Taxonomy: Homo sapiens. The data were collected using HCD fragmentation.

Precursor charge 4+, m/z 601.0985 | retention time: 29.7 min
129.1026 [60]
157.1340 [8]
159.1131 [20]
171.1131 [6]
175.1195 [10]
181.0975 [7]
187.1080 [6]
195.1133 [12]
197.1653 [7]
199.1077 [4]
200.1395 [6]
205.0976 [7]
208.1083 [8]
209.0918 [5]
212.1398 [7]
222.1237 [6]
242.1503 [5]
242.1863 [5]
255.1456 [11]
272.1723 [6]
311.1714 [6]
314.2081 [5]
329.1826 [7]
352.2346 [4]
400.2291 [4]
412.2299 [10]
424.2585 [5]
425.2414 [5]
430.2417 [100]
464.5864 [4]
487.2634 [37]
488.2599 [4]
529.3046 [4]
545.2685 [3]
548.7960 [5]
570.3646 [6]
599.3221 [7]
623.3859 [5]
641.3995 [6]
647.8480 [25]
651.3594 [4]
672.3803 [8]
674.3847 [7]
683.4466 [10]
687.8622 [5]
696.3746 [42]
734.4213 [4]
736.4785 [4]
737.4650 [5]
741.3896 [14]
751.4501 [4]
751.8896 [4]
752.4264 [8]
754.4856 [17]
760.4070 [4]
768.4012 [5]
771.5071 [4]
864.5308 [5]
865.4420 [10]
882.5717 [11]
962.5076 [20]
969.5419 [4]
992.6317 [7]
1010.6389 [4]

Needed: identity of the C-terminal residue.
Arginine, i.e. R.

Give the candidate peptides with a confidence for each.
KLQSLLAKQPPTAAGRPVDASPR, 0.99

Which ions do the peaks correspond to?
PT-CO internal at 171.1131; y1 at 175.1195; PT-H2O internal at 181.0975; PP internal at 195.1133; PT internal at 199.1077; AK internal at 200.1395; LQ internal at 242.1503; b2 at 242.1863; y2-NH3 at 255.1456; y2 at 272.1723; LQS-H2O internal at 311.1714; SLL internal at 314.2081; LQS internal at 329.1826; b3-H2O at 352.2346; y4-H2O at 412.2299; y4 at 430.2417; y14^3+ at 464.5864; y5 at 545.2685; y11^2+ at 548.7960; b5 at 570.3646; y12^2+ at 599.3221; y13^2+ at 647.8480; b6 at 683.4466; y14-NH3^2+ at 687.8622; y14^2+ at 696.3746; b7-H2O at 736.4785; y7 at 741.3896; y15-NH3^2+ at 751.8896; b7 at 754.4856; y15^2+ at 760.4070; b8 at 882.5717; b9-H2O at 992.6317; b9 at 1010.6389

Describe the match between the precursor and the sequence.
The calculated m/z equals 601.0973; accordingly, the error equals +2.0 ppm.

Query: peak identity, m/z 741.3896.
m/z 741.3896, ion y7, the last 7 residues (PVDASPR), charge 1+.